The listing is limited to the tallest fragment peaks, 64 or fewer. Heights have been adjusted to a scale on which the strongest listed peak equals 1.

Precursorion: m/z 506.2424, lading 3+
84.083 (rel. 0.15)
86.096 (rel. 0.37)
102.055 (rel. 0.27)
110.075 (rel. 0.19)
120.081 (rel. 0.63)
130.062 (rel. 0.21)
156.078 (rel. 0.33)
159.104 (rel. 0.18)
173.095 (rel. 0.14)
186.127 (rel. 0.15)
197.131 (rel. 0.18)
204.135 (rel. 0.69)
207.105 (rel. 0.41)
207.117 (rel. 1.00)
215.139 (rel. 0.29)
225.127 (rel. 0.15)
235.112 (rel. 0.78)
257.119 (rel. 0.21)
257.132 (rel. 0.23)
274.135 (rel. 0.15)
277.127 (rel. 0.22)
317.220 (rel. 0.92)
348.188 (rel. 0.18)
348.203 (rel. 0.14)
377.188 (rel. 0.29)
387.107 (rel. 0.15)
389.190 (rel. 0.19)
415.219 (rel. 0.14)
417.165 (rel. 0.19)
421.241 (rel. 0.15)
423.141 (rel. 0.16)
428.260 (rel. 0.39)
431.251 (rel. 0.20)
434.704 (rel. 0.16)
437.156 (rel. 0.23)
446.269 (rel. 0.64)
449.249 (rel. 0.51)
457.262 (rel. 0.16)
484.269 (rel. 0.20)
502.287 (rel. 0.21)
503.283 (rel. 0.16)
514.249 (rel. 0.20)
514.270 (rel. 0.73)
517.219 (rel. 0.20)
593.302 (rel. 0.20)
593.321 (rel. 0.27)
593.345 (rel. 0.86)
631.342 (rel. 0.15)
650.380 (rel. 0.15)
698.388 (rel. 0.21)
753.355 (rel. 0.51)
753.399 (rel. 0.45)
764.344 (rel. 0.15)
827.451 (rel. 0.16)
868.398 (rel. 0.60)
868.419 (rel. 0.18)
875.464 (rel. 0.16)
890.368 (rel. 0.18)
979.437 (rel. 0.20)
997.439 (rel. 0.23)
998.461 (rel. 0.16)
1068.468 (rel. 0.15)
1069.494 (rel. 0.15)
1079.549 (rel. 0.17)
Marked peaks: [(204.135, "y2"), (317.220, "y3"), (446.269, "y4"), (593.321, "y5"), (753.355, "y6"), (377.188, "y6²⁺"), (868.398, "y7"), (434.704, "y7²⁺"), (997.439, "y8"), (1068.468, "y9"), (235.112, "b2"), (348.188, "b3"), (449.249, "b4"), (764.344, "b7"), (186.127, "y2-H2O"), (428.260, "y4-H2O"), (979.437, "y8-H2O"), (207.117, "a2"), (415.219, "internal-LTAE"), (417.165, "internal-TAED"), (86.096, "imm. L/I"), (102.055, "imm. E"), (120.081, "imm. F")]
Rank 1: SFLTAEDC(cam)FELGK (0.99)
Formula: C67H101N15O23S
Calculated monoisotopic mass: 1515.6915 Da
Precursor error: +9.1 ppm
Source protein: Prolyl 4-hydroxylase subunit alpha-1 (P4HA1, P13674)
Location: 160-172
Residues whose order the peaks leave open: S1-F2, G12-K13

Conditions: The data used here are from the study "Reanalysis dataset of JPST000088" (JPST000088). The specimen is from Homo sapiens. The protease here was trypsin. Data were collected on TripleTOF 5600.